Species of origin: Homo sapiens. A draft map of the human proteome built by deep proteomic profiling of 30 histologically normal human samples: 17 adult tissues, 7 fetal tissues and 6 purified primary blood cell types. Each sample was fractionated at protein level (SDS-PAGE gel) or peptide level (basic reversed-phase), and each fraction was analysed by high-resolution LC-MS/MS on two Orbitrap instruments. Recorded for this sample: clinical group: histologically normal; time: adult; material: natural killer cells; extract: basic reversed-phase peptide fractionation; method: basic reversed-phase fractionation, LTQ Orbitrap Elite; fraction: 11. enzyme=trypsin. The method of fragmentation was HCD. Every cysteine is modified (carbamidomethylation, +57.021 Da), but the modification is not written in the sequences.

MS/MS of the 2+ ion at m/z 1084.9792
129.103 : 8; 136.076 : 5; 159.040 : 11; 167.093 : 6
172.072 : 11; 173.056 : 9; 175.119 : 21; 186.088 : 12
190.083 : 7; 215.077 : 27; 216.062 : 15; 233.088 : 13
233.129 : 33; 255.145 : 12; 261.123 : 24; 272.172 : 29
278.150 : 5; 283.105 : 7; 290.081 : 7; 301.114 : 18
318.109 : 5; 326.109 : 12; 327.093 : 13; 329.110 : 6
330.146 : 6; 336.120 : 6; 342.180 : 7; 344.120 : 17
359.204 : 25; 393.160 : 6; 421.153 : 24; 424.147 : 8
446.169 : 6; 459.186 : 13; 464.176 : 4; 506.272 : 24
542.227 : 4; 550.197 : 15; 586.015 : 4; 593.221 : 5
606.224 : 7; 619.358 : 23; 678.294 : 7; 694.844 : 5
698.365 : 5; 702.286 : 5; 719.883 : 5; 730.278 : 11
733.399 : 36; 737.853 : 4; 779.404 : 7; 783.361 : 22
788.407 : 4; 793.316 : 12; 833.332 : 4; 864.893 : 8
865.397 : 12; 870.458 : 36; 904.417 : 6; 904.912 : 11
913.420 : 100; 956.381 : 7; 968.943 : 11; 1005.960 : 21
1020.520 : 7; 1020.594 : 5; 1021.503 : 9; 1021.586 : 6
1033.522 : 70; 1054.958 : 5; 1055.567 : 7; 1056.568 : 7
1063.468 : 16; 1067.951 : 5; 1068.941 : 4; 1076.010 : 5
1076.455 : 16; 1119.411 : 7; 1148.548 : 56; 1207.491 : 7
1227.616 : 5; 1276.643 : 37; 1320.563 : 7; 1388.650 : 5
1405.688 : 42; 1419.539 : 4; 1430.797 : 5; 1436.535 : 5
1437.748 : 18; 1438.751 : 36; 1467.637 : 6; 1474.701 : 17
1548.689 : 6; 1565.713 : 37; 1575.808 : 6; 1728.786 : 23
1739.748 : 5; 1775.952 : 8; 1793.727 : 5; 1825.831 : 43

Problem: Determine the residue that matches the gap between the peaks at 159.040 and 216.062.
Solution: That is a gap of 57.022, so it matches glycine (G) (residue mass 57.021).

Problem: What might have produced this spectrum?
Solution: [Carbamyl]-DGQPYCEKDYHNLFSPR
Match confidence: confident

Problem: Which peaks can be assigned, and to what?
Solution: 175.12 y1, 272.17 y2, 359.20 y3, 506.27 y4, 619.36 y5, 733.40 y6, 870.46 y7, 1033.52 y8, 1148.55 y9, 1276.64 y10, 1405.69 y11, 1565.71 y12, 783.36 y12 2+, 1728.79 y13, 864.89 y13 2+, 1825.83 y14, 913.42 y14 2+, 1005.96 y16 2+, 159.04 b1, 216.06 b2, 344.12 b3, 255.15 y2-NH3, 342.18 y3-NH3, 1388.65 y11-NH3, 1548.69 y12-NH3, 904.42 y14-H2O 2+, 904.91 y14-NH3 2+, 968.94 y15-NH3 2+, 326.11 b3-H2O, 327.09 b3-NH3, 424.15 b4-NH3, 1119.41 b9-NH3, 1419.54 b11-NH3, 1793.73 b14-NH3, 1076.46 parent-NH3 2+, 186.09 internal GQ, 233.13 internal PY-CO, 261.12 internal PY, 290.08 internal CE, 421.15 internal PYC, 550.20 internal PYCE, 678.29 internal PYCEK, 793.32 internal PYCEKD, 136.08 imm Y, 865.40 y13 2+ iso1

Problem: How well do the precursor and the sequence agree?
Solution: The error is +2.6 ppm relative to the theoretical m/z of 1084.9764.

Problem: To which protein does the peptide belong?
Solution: Paxillin (PXN, P49023), residues 400 to 416.

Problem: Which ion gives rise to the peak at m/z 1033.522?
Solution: The peak at m/z 1033.522 is assigned to y8, which represents the last 8 residues (YHNLFSPR), charge 1+.